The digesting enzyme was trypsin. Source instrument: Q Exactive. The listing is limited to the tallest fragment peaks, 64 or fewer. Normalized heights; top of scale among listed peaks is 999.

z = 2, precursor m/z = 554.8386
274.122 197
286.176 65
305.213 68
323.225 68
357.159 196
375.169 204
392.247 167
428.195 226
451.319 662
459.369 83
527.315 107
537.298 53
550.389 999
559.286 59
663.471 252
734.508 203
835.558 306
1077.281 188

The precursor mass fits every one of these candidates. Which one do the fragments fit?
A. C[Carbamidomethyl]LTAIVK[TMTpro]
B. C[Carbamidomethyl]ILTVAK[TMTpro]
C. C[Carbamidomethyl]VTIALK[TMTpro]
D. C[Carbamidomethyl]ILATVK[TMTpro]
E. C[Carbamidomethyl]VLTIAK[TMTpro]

Option A.

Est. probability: 99%
Assignments: 274.122 b2, 286.176 int(LTA), 305.213 cleaved tag, 357.159 b3-18, 375.169 b3, 428.195 b4-18, 451.319 y1, 550.389 y2, 559.286 b5, 663.471 y3, 734.508 y4, 835.558 y5